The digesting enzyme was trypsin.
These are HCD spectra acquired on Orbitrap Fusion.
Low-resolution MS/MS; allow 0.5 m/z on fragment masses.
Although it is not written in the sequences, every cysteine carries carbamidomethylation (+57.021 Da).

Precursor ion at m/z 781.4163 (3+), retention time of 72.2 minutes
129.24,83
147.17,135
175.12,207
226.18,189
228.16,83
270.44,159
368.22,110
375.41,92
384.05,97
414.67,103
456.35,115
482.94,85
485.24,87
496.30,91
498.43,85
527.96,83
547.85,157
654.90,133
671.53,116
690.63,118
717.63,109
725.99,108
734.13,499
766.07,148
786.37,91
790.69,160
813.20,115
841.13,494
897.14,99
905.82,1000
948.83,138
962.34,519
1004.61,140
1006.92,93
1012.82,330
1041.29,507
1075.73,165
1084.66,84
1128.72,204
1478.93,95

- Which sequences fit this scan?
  {"SSSGTIETLSAITRDDLVALHR": "99%"}

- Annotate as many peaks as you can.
  147.17 is a2; 175.12 is y1 or b2; 496.30 is y4; 547.85 is y9(2+); 654.90 is y11(2+); 690.63 is y12(2+); 734.13 is y13(2+); 790.69 is y14(2+); 841.13 is y15(2+); 905.82 is y16(2+); 962.34 is y17(2+); 1012.82 is y18(2+); 1041.29 is y19(2+); 1075.73 is b21-H2O(2+) or y20-H2O(2+); 1084.66 is y20(2+) or b21(2+)